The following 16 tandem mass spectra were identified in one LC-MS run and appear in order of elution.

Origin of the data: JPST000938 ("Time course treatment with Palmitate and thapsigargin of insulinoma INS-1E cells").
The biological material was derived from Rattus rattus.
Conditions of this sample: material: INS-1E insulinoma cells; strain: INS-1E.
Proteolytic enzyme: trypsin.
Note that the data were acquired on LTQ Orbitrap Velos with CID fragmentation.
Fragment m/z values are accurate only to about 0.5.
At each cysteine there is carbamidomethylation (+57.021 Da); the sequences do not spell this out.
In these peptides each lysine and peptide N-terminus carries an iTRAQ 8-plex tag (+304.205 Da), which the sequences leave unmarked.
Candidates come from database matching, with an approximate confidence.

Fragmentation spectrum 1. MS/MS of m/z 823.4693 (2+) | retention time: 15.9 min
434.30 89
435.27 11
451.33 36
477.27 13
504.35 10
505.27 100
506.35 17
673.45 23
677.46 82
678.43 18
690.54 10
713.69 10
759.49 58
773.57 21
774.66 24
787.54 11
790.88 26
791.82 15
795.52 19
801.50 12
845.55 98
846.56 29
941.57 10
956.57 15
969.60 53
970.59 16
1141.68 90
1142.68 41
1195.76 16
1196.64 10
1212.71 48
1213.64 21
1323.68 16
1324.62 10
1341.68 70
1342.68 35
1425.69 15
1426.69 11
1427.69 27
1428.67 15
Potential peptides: {"EAPAQPAPEK": "near certain"}
Calculated mass: 1644.9296 Da
Ion assignments:
b1+: 434.30
b1+ 13C: 435.27
y1+: 451.33
a2+: 477.27
b2+: 505.27
b2+ 13C: 506.35
b4+: 673.45
y3+: 677.46
y3+ 13C: 678.43
b5+: 801.50
y5+: 845.55
y5+ 13C: 846.56
a7+: 941.57
y6-NH3+: 956.57
b7+: 969.60
b7+ 13C: 970.59
y8+: 1141.68
y8+ 13C: 1142.68
b9+: 1195.76
b9+ 13C: 1196.64
y9+: 1212.71
y9+ 13C: 1213.64

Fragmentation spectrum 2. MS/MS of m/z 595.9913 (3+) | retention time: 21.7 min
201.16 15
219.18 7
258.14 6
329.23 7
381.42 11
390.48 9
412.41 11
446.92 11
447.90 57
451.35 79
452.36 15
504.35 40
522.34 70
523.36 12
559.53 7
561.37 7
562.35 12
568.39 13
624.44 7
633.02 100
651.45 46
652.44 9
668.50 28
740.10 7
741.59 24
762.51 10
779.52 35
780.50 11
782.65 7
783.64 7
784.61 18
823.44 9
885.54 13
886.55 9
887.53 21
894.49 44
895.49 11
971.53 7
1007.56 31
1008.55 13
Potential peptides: {"M(ox)ENQALQEAK": "near certain"}
Calculated mass: 1784.9552 Da
Ion assignments:
y4++: 390.48
b4++: 412.41
y5++: 446.92
b5++: 447.90
y1+: 451.35
b6++ or y2-H2O+: 504.35
y2+: 522.34
y2+ 13C: 523.36
b7-H2O++: 559.53
b7++: 568.39
b8++: 633.02
y3+: 651.45
y3+ 13C: 652.44
y4-NH3+: 762.51
y4+: 779.52
y4+ 13C: 780.50
b4+: 823.44
b5+: 894.49
b5+ 13C: 895.49
b6+: 1007.56
b6+ 13C: 1008.55

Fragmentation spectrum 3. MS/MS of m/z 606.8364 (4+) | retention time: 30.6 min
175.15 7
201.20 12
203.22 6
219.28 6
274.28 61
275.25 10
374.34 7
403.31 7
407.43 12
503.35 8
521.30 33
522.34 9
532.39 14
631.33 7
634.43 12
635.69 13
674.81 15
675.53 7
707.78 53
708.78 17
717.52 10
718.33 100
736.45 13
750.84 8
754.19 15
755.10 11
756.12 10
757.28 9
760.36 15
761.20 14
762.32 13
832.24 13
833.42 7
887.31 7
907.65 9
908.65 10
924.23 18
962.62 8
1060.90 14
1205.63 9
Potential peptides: {"SEIQAEQDRKVEEVR": "near certain"}
Calculated mass: 2423.3230 Da
From protein: MICOS complex subunit Mic60 (Immt, Q3KR86)
Ion assignments:
y1+: 175.15
y2+: 274.28
y3+: 403.31
y7+++: 407.43
b2-H2O+: 503.35
b2+: 521.30
b2+ 13C: 522.34
y4+: 532.39
y5+: 631.33
b3+: 634.43
y13+++: 635.69
b12+++: 674.81
b14+++: 750.84
y11++: 832.24
b6+: 962.62
b8+: 1205.63

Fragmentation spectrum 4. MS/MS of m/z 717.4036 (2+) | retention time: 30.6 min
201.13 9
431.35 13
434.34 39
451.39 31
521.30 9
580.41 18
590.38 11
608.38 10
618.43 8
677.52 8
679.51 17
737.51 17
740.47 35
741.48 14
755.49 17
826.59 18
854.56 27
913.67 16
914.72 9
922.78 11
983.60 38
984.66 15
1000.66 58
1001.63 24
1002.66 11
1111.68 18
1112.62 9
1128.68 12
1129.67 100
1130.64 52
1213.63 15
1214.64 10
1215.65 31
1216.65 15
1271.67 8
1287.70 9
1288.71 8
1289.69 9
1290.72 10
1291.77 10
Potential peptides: {"ESSFVEK": "near certain"}
Calculated mass: 1432.8023 Da
From protein: NADPH--cytochrome P450 reductase (Por, P00388)
Ion assignments:
b1+: 434.34
y1+: 451.39
b2+: 521.30
y2+ or a3+: 580.41
b3-H2O+: 590.38
b3+: 608.38
y3+: 679.51
b4-H2O+: 737.51
b4+: 755.49
y4+: 826.59
b5+: 854.56
y5+: 913.67
y5+ 13C: 914.72
b6+: 983.60
b6+ 13C: 984.66
y6+: 1000.66
y6+ 13C: 1001.63

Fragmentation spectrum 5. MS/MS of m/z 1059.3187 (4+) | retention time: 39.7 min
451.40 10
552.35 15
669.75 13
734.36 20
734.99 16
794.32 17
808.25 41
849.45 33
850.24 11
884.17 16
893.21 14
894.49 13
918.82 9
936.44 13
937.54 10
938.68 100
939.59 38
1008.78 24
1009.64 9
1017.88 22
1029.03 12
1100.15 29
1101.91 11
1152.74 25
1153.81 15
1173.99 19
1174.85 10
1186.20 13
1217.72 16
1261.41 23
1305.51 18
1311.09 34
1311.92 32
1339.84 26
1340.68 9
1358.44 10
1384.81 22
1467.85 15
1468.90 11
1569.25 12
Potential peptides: {"TKSENGLEFTSSGSANTETTKVNGSLETK": "very likely"}
Calculated mass: 4233.2687 Da
From protein: Non-selective voltage-gated ion channel VDAC1 (Vdac1, Q9Z2L0)
Ion assignments:
y1+: 451.40
y2+: 552.35
b7++: 669.75
y4+: 794.32
b9++: 808.25
y6+: 938.68
y6+ 13C: 939.59
y13++ or b14-H2O++: 1008.78
b14++: 1017.88
y20++: 1311.09
b8+: 1467.85
b8+ 13C: 1468.90

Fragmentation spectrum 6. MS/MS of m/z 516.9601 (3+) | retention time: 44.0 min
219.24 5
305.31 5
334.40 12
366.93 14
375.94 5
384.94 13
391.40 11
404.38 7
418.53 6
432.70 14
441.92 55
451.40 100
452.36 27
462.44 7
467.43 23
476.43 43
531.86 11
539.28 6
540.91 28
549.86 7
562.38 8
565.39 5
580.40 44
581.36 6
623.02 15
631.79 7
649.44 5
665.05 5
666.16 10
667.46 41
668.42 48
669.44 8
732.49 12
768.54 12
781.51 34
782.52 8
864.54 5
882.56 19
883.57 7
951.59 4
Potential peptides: {"FSELTSEK": "near certain"}
Calculated mass: 1547.8656 Da
From protein: T-complex protein 1 subunit epsilon (Cct5, Q68FQ0)
Ion assignments:
y3++: 334.40
y4-H2O++: 375.94
y4++: 384.94
b4++: 391.40
y1+: 451.40
b6-H2O++: 476.43
b2+: 539.28
y2-H2O+: 562.38
y2+: 580.40
y2+ 13C: 581.36
y3-H2O+: 649.44
y3+: 667.46
b3+: 668.42
b3+ 13C: 669.44
y4+: 768.54
b4+: 781.51
b4+ 13C: 782.52
b5+: 882.56
b5+ 13C: 883.57
b6-H2O+: 951.59

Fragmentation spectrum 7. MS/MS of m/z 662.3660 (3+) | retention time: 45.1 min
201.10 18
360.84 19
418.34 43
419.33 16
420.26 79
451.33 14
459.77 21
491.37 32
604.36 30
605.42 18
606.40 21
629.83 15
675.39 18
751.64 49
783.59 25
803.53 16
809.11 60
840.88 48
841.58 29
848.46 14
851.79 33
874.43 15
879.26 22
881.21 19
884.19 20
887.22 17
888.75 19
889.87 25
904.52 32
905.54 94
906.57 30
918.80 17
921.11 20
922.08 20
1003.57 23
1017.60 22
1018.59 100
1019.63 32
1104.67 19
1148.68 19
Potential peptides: {"DAIAQAEM(ox)DLKR": "near certain"}
Calculated mass: 1984.0873 Da
From protein: Calcium uniporter protein (Mcu, A6K3V1)
Ion assignments:
y3++: 360.84
y4++: 418.34
b1+: 420.26
b2+: 491.37
b3+: 604.36
b4+: 675.39
y11++: 783.59
b5+: 803.53
b6+: 874.43
b7+: 1003.57

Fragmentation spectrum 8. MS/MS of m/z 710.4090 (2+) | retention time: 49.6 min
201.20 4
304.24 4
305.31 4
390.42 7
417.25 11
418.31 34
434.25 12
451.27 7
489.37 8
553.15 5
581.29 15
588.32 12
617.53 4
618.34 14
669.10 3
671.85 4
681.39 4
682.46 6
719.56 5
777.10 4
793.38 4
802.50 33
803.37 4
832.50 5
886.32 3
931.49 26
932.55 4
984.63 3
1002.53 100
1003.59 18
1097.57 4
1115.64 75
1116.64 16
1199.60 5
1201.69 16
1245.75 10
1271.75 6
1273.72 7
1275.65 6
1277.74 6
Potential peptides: {"IAETLGNIER": "near certain"}
Calculated mass: 1418.8036 Da
Ion assignments:
y2+: 304.24
a1+: 390.42
y3+: 417.25
b1+: 418.31
b2+: 489.37
y5+: 588.32
b3+: 618.34
b4+: 719.56
y7+: 802.50
y7+ 13C: 803.37
b5+: 832.50
y8+: 931.49
y8+ 13C: 932.55
y9-H2O+: 984.63
y9+: 1002.53
b7+: 1003.59
b9+: 1245.75

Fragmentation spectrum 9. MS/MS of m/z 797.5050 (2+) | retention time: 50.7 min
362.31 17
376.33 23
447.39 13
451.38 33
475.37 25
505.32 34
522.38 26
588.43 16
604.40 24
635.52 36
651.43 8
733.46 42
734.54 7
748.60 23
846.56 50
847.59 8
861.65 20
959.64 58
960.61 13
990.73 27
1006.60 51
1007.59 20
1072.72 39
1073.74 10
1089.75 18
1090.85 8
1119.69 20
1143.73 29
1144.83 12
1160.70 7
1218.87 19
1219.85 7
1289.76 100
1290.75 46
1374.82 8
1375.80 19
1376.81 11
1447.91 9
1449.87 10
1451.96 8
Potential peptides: {"AEVELILAK": "near certain"}
Calculated mass: 1592.9963 Da
From protein: E3 ubiquitin/ISG15 ligase TRIM25 (Trim25, Q6P7B3)
Ion assignments:
b1+: 376.33
y1+: 451.38
b2+: 505.32
y2+: 522.38
b3+: 604.40
y3+: 635.52
b4+: 733.46
b4+ 13C: 734.54
y4+: 748.60
b5+: 846.56
b5+ 13C: 847.59
y5+: 861.65
b6+: 959.64
b6+ 13C: 960.61
y6+: 990.73
b7+: 1072.72
b7+ 13C: 1073.74
y7+: 1089.75
y7+ 13C: 1090.85
b8+: 1143.73
b8+ 13C: 1144.83
y8+: 1218.87
y8+ 13C: 1219.85

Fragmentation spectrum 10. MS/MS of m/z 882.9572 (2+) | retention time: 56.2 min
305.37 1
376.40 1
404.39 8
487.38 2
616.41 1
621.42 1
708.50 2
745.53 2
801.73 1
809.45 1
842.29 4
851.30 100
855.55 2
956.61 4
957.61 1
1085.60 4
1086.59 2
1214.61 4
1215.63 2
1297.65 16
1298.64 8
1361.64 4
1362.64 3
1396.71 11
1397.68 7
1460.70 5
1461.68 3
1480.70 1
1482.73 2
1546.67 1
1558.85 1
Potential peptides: {"VM(ox)EETFSYLLGR": "very likely"}
Calculated mass: 1763.9071 Da
From protein: Arginase-1 (Arg1, P07824)
Ion assignments:
a1+: 376.40
b1+: 404.39
y5+: 621.42
y6+: 708.50
b4+: 809.45
y7+: 855.55
y8+: 956.61
y8+ 13C: 957.61
y9+: 1085.60
y9+ 13C: 1086.59
y10+: 1214.61
y10+ 13C: 1215.63
y11+: 1361.64
y11+ 13C: 1362.64

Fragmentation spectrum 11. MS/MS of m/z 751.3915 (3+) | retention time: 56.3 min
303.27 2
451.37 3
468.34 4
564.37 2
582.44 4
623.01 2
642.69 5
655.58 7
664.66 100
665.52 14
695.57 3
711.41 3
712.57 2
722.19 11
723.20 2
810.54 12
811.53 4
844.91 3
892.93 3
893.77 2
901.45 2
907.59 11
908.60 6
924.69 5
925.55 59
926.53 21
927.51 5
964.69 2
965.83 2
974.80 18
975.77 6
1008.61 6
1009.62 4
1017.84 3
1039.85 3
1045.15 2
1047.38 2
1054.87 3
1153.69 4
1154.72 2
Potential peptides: {"YNLDDYRTPVFIFER": "near certain"}
Calculated mass: 2251.1580 Da
From protein: E3 ubiquitin-protein ligase UBR4 (Ubr4, Q2TL32)
Ion assignments:
y3+: 451.37
b1+: 468.34
b2+: 582.44
y10-H2O++: 655.58
y10++: 664.66
b3+: 695.57
y5+: 711.41
y5+ 13C: 712.57
y11++ or b9++: 722.19
y6+ or b4+: 810.54
b11++: 844.91
y7+: 907.59
b5+: 925.55
b5+ 13C: 926.53
b13++: 974.80
y8+: 1008.61
y8+ 13C: 1009.62
b14++: 1039.85

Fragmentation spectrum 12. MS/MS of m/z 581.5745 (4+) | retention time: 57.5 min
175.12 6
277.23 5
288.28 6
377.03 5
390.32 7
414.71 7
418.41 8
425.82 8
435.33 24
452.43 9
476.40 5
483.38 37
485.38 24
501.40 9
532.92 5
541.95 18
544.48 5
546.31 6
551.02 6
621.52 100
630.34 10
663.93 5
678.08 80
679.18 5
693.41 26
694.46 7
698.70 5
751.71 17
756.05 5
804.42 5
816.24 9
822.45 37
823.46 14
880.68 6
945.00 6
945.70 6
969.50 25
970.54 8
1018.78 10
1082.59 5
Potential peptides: {"IKDYLLM(ox)EEEFIR": "near certain"}
Calculated mass: 2322.2755 Da
From protein: 26S proteasome regulatory subunit 4 (Psmc1, P62193)
Ion assignments:
y1+: 175.12
y2+: 288.28
a1+: 390.32
b1+: 418.41
b2++: 425.82
y3+: 435.33
y7-H2O++: 476.40
b3++: 483.38
y7++: 485.38
y8-H2O++: 532.92
y8++: 541.95
y4-H2O+: 546.31
b5++: 621.52
y12-H2O+++ or y12-NH3+++: 630.34
b6++: 678.08
y5+: 693.41
y5+ 13C: 694.46
b7++: 751.71
y6-H2O+: 804.42
b8++: 816.24
y6+: 822.45
y6+ 13C: 823.46
b9++: 880.68
y7+: 969.50
y7+ 13C: 970.54
b11++: 1018.78
y8+: 1082.59

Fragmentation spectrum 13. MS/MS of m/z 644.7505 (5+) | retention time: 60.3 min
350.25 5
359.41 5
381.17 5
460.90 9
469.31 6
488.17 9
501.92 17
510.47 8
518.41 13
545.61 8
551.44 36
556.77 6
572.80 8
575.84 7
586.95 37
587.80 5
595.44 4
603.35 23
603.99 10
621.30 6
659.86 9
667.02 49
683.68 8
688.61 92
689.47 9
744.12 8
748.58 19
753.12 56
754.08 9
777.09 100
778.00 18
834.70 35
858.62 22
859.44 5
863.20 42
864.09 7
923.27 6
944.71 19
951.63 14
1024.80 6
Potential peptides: {"IRADIEVACYGYEGIDAVKEALR": "near certain"}
Calculated mass: 3218.7219 Da
From protein: Eukaryotic translation initiation factor 2 subunit 1 (Eif2s1, P68101)
Ion assignments:
y3+: 359.41
y5++: 460.90
y4+: 488.17
b6++: 501.92
y6++: 510.47
b7++: 551.44
y12+++: 556.77
y13+++: 575.84
b8++: 586.95
y8++: 603.35
y9++: 659.86
b9++: 667.02
y15+++: 683.68
y10++: 688.61
y11-H2O++: 744.12
b10++: 748.58
y11++: 753.12
b11++: 777.09
y12++: 834.70
b12++: 858.62
y13++: 863.20
b13++: 923.27
y14++: 944.71
b14++: 951.63
y15++: 1024.80

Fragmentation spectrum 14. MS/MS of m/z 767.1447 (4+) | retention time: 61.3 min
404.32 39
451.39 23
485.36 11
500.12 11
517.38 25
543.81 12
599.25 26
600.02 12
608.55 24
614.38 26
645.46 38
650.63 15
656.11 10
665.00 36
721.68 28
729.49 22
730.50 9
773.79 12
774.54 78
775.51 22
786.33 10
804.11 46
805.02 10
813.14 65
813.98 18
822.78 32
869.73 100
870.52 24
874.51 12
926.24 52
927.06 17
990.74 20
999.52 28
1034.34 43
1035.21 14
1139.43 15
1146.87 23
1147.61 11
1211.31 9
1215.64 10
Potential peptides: {"VIQEPQSELLEPVCHQLFEFYR": "near certain"}
Calculated mass: 3064.5635 Da
Ion assignments:
b1+: 404.32
y3+: 485.36
b2+: 517.38
b8++: 608.55
y4+: 614.38
b3+: 645.46
b9++: 665.00
b4+: 774.54
b4+ 13C: 775.51
b11++: 786.33
y12++: 813.14
y13++: 869.73
y6+: 874.51
y14++: 926.24
y15++: 990.74
b6+: 999.52
y16++: 1034.34
y18++: 1146.87
y19++: 1211.31
b8+: 1215.64

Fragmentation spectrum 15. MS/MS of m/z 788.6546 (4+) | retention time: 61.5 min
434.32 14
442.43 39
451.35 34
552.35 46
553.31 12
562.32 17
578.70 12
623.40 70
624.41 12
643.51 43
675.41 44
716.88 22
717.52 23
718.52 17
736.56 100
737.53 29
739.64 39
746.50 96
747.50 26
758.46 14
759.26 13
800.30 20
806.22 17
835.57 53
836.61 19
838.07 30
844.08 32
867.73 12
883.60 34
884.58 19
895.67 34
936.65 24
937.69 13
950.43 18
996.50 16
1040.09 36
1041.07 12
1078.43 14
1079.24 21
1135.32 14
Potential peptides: {"EAGLAHLCEFIEDCEHTVLATK": "near certain"}
Calculated mass: 3150.5939 Da
From protein: Coatomer subunit gamma-2 (Copg2, D4ABY2)
Ion assignments:
b1+: 434.32
b6++: 442.43
y1+: 451.35
y2+: 552.35
y2+ 13C: 553.31
b3+: 562.32
y3+: 623.40
y3+ 13C: 624.41
b9++: 643.51
b4+: 675.41
b10++: 716.88
y4+: 736.56
y4+ 13C: 737.53
b16+++ or y10++: 739.64
b5+: 746.50
b5+ 13C: 747.50
b18+++: 806.22
y5+: 835.57
y5+ 13C: 836.61
b12++: 838.07
b19+++: 844.08
b20+++: 867.73
b6+: 883.60
b6+ 13C: 884.58
b13++: 895.67
y6+: 936.65
y6+ 13C: 937.69
b7+: 996.50
b15++: 1040.09
y15++: 1078.43
y16++: 1135.32

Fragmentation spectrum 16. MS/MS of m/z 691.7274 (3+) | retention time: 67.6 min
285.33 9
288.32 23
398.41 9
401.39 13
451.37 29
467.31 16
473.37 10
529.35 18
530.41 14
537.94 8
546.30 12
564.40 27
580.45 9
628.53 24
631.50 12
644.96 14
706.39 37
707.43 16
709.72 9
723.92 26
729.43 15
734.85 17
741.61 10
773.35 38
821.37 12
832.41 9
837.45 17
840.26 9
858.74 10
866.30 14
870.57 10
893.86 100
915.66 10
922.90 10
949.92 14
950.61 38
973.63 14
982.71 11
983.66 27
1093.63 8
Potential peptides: {"AGLCPGLTEEIVQLLR": "near certain"}
Calculated mass: 2072.1607 Da
From protein: Ring finger and FYVE-like domain containing E3 ubiquitin protein ligase (Rad51d, A0A8L2Q4J8)
Ion assignments:
y2+: 288.32
y3+: 401.39
y4+: 529.35
b8++: 537.94
b3+: 546.30
y5+: 628.53
b4+: 706.39
b4+ 13C: 707.43
y6+: 741.61
b12++: 773.35
y14++: 821.37
y7+: 870.57
b14++: 893.86
b7+: 973.63